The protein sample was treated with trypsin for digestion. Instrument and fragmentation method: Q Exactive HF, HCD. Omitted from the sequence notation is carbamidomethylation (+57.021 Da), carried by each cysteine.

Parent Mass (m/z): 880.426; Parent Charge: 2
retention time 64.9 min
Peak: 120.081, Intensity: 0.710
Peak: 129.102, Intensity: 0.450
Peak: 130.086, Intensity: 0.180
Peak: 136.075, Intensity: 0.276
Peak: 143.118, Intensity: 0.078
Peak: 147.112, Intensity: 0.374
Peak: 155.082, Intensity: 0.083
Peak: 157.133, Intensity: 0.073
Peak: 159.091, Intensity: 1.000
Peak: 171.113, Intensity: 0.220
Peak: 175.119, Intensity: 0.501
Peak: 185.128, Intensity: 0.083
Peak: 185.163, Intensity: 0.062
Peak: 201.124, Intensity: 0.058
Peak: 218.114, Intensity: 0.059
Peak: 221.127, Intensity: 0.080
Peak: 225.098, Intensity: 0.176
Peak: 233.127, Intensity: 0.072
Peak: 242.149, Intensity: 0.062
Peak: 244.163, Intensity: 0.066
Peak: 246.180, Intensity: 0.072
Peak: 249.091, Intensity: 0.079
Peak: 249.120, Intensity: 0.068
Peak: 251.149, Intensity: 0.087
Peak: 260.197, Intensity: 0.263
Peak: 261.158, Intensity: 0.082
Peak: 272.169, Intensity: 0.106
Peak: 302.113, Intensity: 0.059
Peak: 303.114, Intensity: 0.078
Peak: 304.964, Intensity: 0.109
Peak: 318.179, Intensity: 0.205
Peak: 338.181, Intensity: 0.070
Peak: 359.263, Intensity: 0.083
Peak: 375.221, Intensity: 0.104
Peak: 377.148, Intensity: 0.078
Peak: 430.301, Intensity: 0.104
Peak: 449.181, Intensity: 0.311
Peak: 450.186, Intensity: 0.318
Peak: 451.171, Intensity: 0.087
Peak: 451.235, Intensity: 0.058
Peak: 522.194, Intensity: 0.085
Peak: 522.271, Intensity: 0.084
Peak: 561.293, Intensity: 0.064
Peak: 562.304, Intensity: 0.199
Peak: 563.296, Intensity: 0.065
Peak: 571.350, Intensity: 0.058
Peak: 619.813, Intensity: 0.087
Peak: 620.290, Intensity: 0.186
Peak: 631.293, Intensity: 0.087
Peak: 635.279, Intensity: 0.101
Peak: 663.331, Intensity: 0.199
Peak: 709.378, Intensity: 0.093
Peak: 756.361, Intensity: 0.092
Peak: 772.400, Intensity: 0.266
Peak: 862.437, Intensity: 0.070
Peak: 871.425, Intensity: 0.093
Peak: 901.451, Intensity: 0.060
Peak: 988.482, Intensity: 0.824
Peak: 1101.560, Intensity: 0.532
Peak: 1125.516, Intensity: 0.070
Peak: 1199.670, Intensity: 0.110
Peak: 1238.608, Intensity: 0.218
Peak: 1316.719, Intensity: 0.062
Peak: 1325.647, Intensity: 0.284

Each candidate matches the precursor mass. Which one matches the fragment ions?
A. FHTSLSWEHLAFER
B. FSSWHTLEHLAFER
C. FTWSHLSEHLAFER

Final answer: C, FTWSHLSEHLAFER.

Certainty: secure, 99%
What each peak is:
| m/z | ion |
|---|---|
| 159.09 | Imm-W |
| 988.48 | y8 |
| 120.08 | Imm-F |
| 1101.56 | y9 |
| 175.12 | y1 |
| 1325.65 | y11 |
| 772.40 | y6 |
| 1238.61 | b10 |
| 663.33 | y11(2+) |
| 225.10 | internal SH |
| 871.43 | p-H2O(2+) |
| 756.36 | y12(2+) |
| 619.81 | b10(2+) |
| 251.15 | internal HL |
| 522.27 | y4 |
| 185.13 | internal LA |
| 221.13 | a2 |
| 157.13 | internal LA-CO |
| 1125.52 | b9 |
| 338.18 | internal SHL |
| 249.12 | b2 |
| 901.45 | y7 |
| 451.24 | y3 |
| 201.12 | internal LS |